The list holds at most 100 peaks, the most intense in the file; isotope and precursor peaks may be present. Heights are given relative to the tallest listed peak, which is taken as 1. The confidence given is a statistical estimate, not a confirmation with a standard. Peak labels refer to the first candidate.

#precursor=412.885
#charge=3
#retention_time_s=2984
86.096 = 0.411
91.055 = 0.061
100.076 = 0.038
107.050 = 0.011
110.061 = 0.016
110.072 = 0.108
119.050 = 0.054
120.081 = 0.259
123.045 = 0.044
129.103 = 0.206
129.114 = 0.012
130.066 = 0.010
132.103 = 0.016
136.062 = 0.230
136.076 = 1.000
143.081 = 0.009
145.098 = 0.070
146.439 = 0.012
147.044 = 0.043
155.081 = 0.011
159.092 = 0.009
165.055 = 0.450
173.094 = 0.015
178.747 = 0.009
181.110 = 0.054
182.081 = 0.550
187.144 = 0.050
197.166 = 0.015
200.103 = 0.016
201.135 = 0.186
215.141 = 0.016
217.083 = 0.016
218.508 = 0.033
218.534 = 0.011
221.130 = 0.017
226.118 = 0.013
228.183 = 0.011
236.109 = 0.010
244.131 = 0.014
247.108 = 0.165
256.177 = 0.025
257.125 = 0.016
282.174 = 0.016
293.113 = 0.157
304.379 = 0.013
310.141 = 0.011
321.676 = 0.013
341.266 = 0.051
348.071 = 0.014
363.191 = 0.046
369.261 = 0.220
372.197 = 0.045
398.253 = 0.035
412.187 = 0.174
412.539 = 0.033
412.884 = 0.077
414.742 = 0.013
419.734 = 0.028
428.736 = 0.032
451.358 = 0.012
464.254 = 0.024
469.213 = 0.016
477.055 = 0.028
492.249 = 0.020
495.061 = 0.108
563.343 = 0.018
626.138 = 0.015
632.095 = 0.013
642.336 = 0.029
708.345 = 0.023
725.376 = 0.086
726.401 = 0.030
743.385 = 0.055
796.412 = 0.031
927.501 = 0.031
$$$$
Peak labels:
y1 182.081
y2 310.141
b5 642.336
b5^2 321.676
b6 743.385
b6^2 372.197
b7^2 428.736
b8 927.501
b8^2 464.254
y2-17 293.113
b6-18 725.376
b6-18^2 363.191
b7-18^2 419.734
p^3 412.884
internal-TL-28 187.144
internal-AQ 200.103
internal-TL 215.141
imm(L/I) 86.096
imm(H) 110.072
imm(F) 120.081
imm(Y) 136.076
Leading candidate: KQHTFTLAQY, near certain, 98%
Modifications: none; Elemental formula: C57H85N15O16; Explained intensity: 52%; Backbone bonds with an ion: 5 of 9; Organism: Homo sapiens; Stretches of unproven order: K1-F5

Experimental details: The sample originates from Homo sapiens. Experimental condition: extract: MHC class I immunoprecipitated peptides. No digest: the peptides were measured without adding a protease. The experiment used orbitrap as its mass spectrometer.